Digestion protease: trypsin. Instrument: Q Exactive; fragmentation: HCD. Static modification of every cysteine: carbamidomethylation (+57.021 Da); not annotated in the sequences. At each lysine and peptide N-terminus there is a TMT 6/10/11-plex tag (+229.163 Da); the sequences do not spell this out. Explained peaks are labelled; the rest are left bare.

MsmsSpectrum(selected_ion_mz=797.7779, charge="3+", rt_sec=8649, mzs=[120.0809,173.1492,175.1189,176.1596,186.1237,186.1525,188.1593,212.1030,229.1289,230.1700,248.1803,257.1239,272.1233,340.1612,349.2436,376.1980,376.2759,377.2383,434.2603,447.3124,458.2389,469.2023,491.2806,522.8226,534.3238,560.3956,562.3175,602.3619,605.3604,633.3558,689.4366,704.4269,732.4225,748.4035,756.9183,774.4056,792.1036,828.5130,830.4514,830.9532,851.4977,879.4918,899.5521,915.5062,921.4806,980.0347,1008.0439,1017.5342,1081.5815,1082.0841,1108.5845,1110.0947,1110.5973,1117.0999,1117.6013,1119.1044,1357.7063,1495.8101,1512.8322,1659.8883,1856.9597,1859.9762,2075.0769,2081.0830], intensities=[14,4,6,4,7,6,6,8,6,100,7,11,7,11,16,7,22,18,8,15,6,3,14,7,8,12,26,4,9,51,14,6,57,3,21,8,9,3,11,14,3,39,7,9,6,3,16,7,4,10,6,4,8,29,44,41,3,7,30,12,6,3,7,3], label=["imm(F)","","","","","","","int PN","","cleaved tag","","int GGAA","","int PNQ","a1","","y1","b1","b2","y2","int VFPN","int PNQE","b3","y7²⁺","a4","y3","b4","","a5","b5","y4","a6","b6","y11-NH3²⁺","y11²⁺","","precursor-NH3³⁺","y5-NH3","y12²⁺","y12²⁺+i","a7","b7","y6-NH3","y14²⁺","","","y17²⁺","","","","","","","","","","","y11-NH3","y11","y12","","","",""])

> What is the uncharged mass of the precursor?
The calculation (m/z − 1.00728) × 3 returns 2390.312 Da.

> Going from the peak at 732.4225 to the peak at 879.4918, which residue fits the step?
The interval measures 147.0693 and matches phenylalanine (F), residue mass 147.0684.

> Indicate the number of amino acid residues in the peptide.
A total of 18 residues.

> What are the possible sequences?
1. FGGAAVFPNQEQARELAK (99%)

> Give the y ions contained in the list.
y1, y2, y3, y4, y7, y11, y12, y14 and y17.

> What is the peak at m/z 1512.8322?
The ion y11 accounts for m/z 1512.8322: the last 11 residues (PNQEQARELAK), charge 1+.